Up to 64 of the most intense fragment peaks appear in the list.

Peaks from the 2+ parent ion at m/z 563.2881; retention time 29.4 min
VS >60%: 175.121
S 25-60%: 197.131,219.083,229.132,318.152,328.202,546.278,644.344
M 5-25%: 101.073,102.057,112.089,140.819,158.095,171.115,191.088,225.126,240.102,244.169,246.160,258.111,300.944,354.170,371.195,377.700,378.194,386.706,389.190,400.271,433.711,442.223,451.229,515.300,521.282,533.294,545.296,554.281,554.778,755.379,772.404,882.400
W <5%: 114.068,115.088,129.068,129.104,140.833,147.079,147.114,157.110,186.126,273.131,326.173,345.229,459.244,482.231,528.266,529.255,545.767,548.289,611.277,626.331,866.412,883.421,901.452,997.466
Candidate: [Gln->pyro-Glu]-QLEQEDRPK
How sure: very high, 99%
Modifications: cyclisation to pyroglutamate on the N-terminus | Calculated mass: 1124.5462 Da | Precursor error: +13.7 ppm | Intensity explained: 38% | Cleavages seen: 7 of 8 | Stretches of unproven order: Q1-L2
Explained peaks: 101.073 = imm. Q, 102.057 = imm. E, 112.089 = imm. R-NH3, 129.104 = y1-H2O+, 147.114 = y1+, 197.131 = a2+, 225.126 = b2+, 244.169 = y2+, 326.173 = a3+, 354.170 = b3+, 371.195 = int LEQ, 377.700 = y6-H2O++, 378.194 = y6-NH3++, 386.706 = y6++, 400.271 = y3+, 442.223 = y7-H2O++, 451.229 = y7++, 482.231 = b4+, 515.300 = y4+, 554.281 = prec-H2O++, 554.778 = prec-NH3++, 611.277 = b5+, 626.331 = y5-H2O+, 644.344 = y5+, 755.379 = y6-NH3+, 772.404 = y6+, 882.400 = b7+, 901.452 = y7+

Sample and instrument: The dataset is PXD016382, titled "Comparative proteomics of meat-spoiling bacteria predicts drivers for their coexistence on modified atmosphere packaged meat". Recorded for this sample: material: bacterial cells; medium: meat simulation medium; time: exponential growth phase. Proteins were proteolysed with trypsin. MS instrument: Q Exactive HF-X | fragmentation: HCD.